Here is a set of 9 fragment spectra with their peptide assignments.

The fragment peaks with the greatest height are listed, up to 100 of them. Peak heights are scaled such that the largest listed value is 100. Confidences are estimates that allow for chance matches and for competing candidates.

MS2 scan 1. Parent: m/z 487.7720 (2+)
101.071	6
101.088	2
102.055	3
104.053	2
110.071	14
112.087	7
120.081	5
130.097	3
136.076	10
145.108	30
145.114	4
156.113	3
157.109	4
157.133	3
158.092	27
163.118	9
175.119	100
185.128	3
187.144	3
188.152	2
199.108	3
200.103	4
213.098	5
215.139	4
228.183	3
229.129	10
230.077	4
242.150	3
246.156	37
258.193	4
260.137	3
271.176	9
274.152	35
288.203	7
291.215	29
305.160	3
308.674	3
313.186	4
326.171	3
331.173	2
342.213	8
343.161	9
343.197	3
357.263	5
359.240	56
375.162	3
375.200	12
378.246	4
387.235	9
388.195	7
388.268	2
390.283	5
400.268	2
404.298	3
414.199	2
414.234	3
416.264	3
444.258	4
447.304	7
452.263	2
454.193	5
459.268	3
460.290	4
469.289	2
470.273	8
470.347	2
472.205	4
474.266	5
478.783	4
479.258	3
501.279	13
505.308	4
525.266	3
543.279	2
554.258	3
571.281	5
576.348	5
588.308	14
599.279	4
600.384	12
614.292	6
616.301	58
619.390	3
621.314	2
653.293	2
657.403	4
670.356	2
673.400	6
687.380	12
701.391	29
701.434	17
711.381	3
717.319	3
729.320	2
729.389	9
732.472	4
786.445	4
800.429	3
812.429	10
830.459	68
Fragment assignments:
y1+ +R 175.119
y2+ +A 246.156
y3+ +L 359.240
y4+ +D 474.266
y5+ +N 588.308
y6+ +L 701.391
b1+ +(+144.10)-E 274.152
b2+ +L 387.235
b3+ +N 501.279
b4+ +D 616.301
b5+ +L 729.389
b6+ +A 800.429
y1-H2O+ 157.109
y1-NH3+ 158.092
y2-NH3+ 229.129
y3-NH3+ 342.213
y5-NH3+ 571.281
b4-NH3+ 599.279
b5-H2O+ 711.381
parent-NH3++ 479.258
int. LA-CO 157.133
int. LA 185.128
int. ND 230.077
int. LND 343.161
int. NDLA 414.199
immonium E 102.055
immonium R-NH3 112.087
tag ion 145.108
What it could be:
* (+144.10)-ELNDLAR (0.99)
Modified residues: an iTRAQ 4-plex tag on the N-terminus; Calculated mass: 973.5314 Da; Protein's organism: Mus musculus

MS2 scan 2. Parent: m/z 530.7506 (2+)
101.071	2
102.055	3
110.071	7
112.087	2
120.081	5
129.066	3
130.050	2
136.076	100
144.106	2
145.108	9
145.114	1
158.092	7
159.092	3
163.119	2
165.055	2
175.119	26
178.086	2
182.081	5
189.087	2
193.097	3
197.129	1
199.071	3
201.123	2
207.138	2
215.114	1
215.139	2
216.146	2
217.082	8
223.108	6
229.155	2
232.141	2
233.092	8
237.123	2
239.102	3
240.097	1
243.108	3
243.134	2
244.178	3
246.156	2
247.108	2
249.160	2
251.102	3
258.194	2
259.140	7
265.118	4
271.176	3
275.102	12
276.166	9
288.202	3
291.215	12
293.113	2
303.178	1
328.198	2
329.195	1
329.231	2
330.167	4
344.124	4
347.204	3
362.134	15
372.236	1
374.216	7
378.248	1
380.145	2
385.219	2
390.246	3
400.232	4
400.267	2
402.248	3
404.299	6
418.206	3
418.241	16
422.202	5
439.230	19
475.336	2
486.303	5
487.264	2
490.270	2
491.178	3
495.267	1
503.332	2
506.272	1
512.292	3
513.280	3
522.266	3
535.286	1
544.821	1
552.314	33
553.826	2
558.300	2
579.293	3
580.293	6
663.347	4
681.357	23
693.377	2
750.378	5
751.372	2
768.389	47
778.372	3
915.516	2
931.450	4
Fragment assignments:
y1+ +R 175.119
y2+ +T 276.166
y3+ +Y 439.230
y4+ +L 552.314
y5+ +E 681.357
y6+ +S 768.389
y7+ +Y 931.450
b1+ +(+42.01)-S 130.050
b2+ +Y 293.113
b3+ +S 380.145
y1-NH3+ 158.092
y2-NH3+ 259.140
y3-NH3+ 422.202
y4-NH3+ 535.286
y5-H2O+ 663.347
y6-H2O+ 750.378
b2-H2O+ 275.102
b3-H2O+ 362.134
b4-H2O+ 491.178
a1+ 102.055
a2+ 265.118
int. SE-CO 189.087
int. SE-H2O 199.071
int. EL-CO 215.139
int. SE 217.082
int. YS-CO 223.108
int. YS-H2O 233.092
int. EL 243.134
int. YS 251.102
int. SEL 330.167
immonium R-NH3 112.087
immonium Y 136.076
What it could be:
* (+42.01)-SYSELYTR (0.99)
Modified residues: acetylation on the N-terminus; Calculated mass: 1059.4873 Da; Protein's organism: Mus musculus

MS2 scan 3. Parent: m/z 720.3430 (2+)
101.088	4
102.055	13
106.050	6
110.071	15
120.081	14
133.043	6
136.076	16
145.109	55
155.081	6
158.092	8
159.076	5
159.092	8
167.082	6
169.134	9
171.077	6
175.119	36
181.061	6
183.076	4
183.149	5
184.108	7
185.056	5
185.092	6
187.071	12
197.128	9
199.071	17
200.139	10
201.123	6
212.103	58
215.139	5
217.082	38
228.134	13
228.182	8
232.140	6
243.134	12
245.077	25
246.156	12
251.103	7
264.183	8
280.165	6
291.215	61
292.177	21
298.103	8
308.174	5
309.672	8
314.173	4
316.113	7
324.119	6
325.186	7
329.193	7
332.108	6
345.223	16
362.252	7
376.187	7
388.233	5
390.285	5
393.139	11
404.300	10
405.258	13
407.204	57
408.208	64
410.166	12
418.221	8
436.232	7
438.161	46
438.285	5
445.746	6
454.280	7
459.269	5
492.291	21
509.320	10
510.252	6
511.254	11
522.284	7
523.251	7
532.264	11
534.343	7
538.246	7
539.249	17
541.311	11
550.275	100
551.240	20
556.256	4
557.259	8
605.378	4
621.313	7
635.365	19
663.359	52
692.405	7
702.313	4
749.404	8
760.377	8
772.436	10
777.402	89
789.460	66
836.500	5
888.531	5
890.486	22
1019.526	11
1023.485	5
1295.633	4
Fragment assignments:
y1+ +S 106.050
b1+ +(+144.10)-F 292.177
b3+ +GS 436.232
b4+ +N 550.275
b5+ +I 663.359
b6+ +N 777.402
b7+ +L 890.486
b8+ +E 1019.526
y2-H2O+ 217.082
y3-H2O+ 332.108
b3-H2O+ 418.221
b4-H2O+ 532.264
b6-NH3+ 760.377
a1+ 264.183
a5+ 635.365
a6+ 749.404
int. EAD-H2O 298.103
int. LEA 314.173
int. EAD 316.113
immonium E 102.055
immonium F 120.081
tag ion 145.109
What it could be:
* (+144.10)-FGSNINLEADES (0.99)
Modified residues: an iTRAQ 4-plex tag on the N-terminus; Calculated mass: 1438.6698 Da; Protein's organism: Mus musculus

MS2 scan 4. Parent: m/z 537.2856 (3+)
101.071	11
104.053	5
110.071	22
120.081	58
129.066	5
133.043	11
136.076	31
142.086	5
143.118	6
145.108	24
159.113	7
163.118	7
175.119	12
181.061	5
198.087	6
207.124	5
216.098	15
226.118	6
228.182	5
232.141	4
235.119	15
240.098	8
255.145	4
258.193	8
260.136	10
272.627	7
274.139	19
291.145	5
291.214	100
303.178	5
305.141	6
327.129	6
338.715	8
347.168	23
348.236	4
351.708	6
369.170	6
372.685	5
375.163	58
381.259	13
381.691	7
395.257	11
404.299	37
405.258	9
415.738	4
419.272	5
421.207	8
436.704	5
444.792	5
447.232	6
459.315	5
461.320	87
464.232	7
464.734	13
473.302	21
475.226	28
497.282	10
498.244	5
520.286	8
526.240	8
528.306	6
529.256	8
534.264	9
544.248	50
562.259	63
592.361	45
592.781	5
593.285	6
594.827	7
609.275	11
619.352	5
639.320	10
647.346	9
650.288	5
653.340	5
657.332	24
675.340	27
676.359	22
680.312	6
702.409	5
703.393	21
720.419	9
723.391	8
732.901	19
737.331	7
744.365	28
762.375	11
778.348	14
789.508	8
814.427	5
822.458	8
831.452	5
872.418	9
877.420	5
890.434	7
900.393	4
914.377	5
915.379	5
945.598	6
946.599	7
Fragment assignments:
y1+ +K(+144.10) 291.214
y2+ +L 404.299
y3+ +G 461.320
y4+ +M 592.361
y5+ +Q 720.419
b1+ +(+144.10)-S 232.141
b2+ +D 347.168
b3+ +Q 475.226
b4+ +S 562.259
b5+ +L 675.340
b6+ +S 762.375
b7+ +Q 890.434
y5-NH3+ 703.393
y6-NH3+ 831.452
b4-H2O+ 544.248
b5-H2O+ 657.332
b6-H2O+ 744.365
b7-H2O+ 872.418
a3+ 447.232
a4+ 534.264
a5+ 647.346
int. QS-H2O 198.087
int. QS 216.098
immonium Q 101.071
immonium M 104.053
tag ion 145.108
What it could be:
* (+144.10)-SDQSLSQQMGLK(+144.10) (0.99)
Modified residues: an iTRAQ 4-plex tag on the N-terminus and an iTRAQ 4-plex tag on K12; Calculated mass: 1608.8385 Da; Protein's organism: Mus musculus

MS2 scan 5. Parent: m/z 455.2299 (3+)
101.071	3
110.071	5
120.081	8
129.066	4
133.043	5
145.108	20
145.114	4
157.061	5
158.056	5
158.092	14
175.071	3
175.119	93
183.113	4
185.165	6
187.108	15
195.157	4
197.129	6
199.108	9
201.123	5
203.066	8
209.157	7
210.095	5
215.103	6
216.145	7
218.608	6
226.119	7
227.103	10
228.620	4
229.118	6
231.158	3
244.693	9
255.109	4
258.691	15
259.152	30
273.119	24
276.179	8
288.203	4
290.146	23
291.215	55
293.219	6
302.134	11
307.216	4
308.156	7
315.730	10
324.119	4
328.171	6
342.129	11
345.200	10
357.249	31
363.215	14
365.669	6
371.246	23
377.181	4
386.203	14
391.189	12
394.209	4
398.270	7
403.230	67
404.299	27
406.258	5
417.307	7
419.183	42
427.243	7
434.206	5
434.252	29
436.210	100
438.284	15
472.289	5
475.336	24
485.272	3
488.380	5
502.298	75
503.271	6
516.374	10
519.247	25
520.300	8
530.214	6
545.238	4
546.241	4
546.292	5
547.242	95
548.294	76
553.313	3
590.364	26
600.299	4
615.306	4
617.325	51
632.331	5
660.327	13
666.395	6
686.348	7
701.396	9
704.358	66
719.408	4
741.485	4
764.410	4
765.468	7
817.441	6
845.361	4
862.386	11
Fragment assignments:
y1+ +R 175.119
y2+ +D 290.146
y3+ +L 403.230
y4+ +V 502.298
y5+ +D 617.325
y6+ +S 704.358
y7+ +L 817.441
b1+ +(+144.10)-N 259.152
b2+ +C(+57.02) 419.183
b3+ +Q 547.242
b4+ +L 660.327
b6+ +SD 862.386
y1-NH3+ 158.092
y2-NH3+ 273.119
y3-NH3+ 386.203
y4-NH3+ 485.272
y5-NH3+ 600.299
y6-H2O+ 686.348
b3-NH3+ 530.214
b6-NH3+ 845.361
a1+ 231.158
a2+ 391.189
a3+ 519.247
a4+ 632.331
int. SD-CO 175.071
int. LS-H2O 183.113
int. DV-CO 187.108
int. LS 201.123
int. SD 203.066
int. DV 215.103
int. LD 229.118
int. SDV 302.134
immonium Q 101.071
immonium C(cam) 133.043
tag ion 145.108
What it could be:
* (+144.10)-NC(+57.02)QLSDVLDR (0.99)
Modified residues: an iTRAQ 4-plex tag on the N-terminus and carbamidomethylation on C2; Calculated mass: 1362.6683 Da; Protein's organism: Mus musculus

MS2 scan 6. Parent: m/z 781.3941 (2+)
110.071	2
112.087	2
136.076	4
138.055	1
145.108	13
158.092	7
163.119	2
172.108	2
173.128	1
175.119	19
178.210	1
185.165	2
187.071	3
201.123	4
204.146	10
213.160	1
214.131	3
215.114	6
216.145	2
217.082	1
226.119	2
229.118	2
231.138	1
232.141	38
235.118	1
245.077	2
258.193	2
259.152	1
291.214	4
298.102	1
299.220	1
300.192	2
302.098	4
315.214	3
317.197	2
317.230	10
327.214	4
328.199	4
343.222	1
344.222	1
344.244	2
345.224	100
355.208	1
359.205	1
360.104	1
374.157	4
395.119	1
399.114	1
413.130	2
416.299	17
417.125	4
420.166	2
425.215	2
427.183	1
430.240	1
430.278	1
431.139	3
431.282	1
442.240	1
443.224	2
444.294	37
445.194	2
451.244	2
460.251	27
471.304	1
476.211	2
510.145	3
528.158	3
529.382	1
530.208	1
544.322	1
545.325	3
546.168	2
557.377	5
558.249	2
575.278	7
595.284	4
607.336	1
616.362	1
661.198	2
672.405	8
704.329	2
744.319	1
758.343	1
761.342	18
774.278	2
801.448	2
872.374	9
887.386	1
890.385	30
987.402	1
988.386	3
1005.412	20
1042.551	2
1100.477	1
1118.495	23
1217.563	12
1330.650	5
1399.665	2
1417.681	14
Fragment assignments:
y1+ +R 175.119
y4+ +DLG 460.251
y5+ +D 575.278
y7+ +GE 761.342
y8+ +E 890.385
y9+ +D 1005.412
y10+ +I 1118.495
b1+ +(+144.10)-S 232.141
b2+ +L 345.224
b3+ +V 444.294
b4+ +I 557.377
b5+ +D 672.405
b6+ +E 801.448
b10+ 1217.563
b11+ +L 1330.650
y1-NH3+ 158.092
y2-H2O+ 214.131
y2-NH3+ 215.114
y3-NH3+ 328.199
y4-H2O+ 442.240
y4-NH3+ 443.224
y5-NH3+ 558.249
y7-NH3+ 744.319
y8-H2O+ 872.374
y9-H2O+ 987.402
y9-NH3+ 988.386
y10-H2O+ 1100.477
b2-H2O+ 327.214
a1+ 204.146
a2+ 317.230
a3+ 416.299
a4+ 529.382
int. LV-CO 185.165
int. EG 187.071
int. ID-CO 201.123
int. LV 213.160
int. DE-CO 217.082
int. ID 229.118
int. DE 245.077
int. DEG 302.098
int. EDD 360.104
int. GEDD 417.125
int. DEGE 431.139
immonium R-NH3 112.087
tag ion 145.108
What it could be:
* (+144.10)-SLVIDEGEDDLGR (0.99)
Modified residues: an iTRAQ 4-plex tag on the N-terminus; Calculated mass: 1560.7753 Da; Protein's organism: Mus musculus

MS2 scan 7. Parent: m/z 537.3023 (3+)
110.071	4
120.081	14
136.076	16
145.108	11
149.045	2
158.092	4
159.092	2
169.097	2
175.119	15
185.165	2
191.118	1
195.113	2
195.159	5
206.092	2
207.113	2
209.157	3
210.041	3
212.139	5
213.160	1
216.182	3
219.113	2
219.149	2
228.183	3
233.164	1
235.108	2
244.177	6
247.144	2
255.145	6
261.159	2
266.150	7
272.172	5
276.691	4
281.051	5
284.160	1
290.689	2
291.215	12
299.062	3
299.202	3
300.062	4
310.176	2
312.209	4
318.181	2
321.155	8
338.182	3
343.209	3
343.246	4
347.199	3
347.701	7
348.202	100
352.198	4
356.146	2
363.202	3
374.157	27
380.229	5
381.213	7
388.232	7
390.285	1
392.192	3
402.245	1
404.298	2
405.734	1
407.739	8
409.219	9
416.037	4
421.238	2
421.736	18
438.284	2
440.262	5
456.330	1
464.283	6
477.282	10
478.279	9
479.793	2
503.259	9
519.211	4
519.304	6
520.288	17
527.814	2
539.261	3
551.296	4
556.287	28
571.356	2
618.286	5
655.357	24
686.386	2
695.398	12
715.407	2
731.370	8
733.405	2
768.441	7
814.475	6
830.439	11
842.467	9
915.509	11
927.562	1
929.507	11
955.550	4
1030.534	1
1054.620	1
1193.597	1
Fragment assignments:
y1+ +R 175.119
y2+ +Y 338.182
y3+ +A 409.219
y4+ +F 556.287
y5+ +V 655.357
y6+ +L 768.441
y7+ +F 915.509
y8+ +D 1030.534
y9+ +Y 1193.597
b1++ +(+144.10)-K(+144.10) 209.157
b2++ +Y 290.689
b3+ +D 695.398
b3++ 348.202
b4+ +F 842.467
b4++ 421.736
b5+ +L 955.550
b5++ 478.279
b6+ +V 1054.620
b6++ 527.814
y1-NH3+ 158.092
y2-NH3+ 321.155
y3-NH3+ 392.192
y4-NH3+ 539.261
b6-NH3++ 519.304
a4+ 814.475
int. LV-CO 185.165
int. FA-CO 191.118
int. AY-CO 207.113
int. LV 213.160
int. FA 219.113
int. VF-CO 219.149
int. FL-CO 233.164
int. AY 235.108
int. VF 247.144
int. FL 261.159
int. VFA 318.181
immonium F 120.081
immonium Y 136.076
tag ion 145.108
What it could be:
* (+144.10)-K(+144.10)YDFLVFAYR (0.99)
Modified residues: an iTRAQ 4-plex tag on the N-terminus and an iTRAQ 4-plex tag on K1; Calculated mass: 1608.8908 Da; Protein's organism: Mus musculus

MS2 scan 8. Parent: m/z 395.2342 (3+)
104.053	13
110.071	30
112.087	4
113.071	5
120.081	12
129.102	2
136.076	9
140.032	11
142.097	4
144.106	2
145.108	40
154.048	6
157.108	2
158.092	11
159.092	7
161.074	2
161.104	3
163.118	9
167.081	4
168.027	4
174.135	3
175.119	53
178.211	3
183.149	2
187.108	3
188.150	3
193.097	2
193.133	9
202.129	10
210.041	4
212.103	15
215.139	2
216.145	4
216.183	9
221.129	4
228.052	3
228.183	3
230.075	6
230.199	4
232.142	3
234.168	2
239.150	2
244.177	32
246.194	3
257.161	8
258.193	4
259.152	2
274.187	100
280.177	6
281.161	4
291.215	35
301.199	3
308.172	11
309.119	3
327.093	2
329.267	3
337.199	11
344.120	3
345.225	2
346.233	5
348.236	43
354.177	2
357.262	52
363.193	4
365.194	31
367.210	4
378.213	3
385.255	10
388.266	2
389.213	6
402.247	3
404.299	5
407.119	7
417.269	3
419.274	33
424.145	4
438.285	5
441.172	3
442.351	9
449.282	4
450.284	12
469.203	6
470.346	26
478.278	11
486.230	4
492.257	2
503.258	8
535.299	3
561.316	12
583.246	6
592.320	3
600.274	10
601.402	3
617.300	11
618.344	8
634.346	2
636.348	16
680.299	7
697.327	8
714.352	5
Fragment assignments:
y1+ +R 175.119
y2+ +V 274.187
y3+ +D 389.213
y4+ +N 503.258
y5+ +N 617.300
y6+ +P 714.352
b1+ +(+144.10)-V 244.177
b2+ +L 357.262
b3+ +I 470.346
y1-H2O+ 157.108
y1-NH3+ 158.092
y2-NH3+ 257.161
y4-NH3+ 486.230
y5-NH3+ 600.274
y6-NH3+ 697.327
a1+ 216.183
a2+ 329.267
a3+ 442.351
int. NND 344.120
int. PNND 441.172
immonium R-NH3 112.087
tag ion 145.108
What it could be:
* (+144.10)-VLIPNNDVR (0.99)
Modified residues: an iTRAQ 4-plex tag on the N-terminus; Calculated mass: 1182.6843 Da; Protein's organism: Mus musculus

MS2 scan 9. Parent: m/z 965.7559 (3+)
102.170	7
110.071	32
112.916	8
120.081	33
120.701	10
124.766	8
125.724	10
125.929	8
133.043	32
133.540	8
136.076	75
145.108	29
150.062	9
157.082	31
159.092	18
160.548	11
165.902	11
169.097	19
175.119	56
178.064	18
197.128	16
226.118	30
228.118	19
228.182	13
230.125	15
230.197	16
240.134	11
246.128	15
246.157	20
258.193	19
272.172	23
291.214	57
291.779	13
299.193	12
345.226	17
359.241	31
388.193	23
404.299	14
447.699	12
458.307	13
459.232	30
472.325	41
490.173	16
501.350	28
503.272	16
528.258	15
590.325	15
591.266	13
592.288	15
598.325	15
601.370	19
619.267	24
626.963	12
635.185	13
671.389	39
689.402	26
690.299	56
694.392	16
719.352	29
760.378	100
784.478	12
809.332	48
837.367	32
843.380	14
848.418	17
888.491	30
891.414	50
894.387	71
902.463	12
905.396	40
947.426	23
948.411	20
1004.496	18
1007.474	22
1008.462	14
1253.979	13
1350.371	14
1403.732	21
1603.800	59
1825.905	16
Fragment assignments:
y1+ +R 175.119
y5+ 592.288
y7+ +PA 760.378
y8+ +M 891.414
y9+ +I 1004.496
b3+ +(+144.10)-DGA 388.193
b4+ +A 459.232
b5+ +C(+57.02) 619.267
b6+ +A 690.299
b7+ +F 837.367
b8+ +G 894.387
b9+ +L 1007.474
a5+ 591.266
int. PAG 226.118
immonium F 120.081
immonium C(cam) 133.043
immonium Y 136.076
tag ion 145.108
What it could be:
* (+144.10)-DGAAC(+57.02)AFGLC(+57.02)C(+57.02)LYC(+57.02)QIMPAGTVC(+57.02)R (0.99)
Modified residues: an iTRAQ 4-plex tag on the N-terminus, carbamidomethylation on C5, carbamidomethylation on C10, carbamidomethylation on C11, carbamidomethylation on C14 and carbamidomethylation on C23; Calculated mass: 2894.2586 Da

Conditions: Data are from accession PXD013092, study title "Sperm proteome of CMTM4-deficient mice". Derived from Mus musculus. The sample: material: sperm; itraq mix: Cmtm4 knockout and wild type. Proteolysis was carried out with trypsin. Spectra from Q Exactive.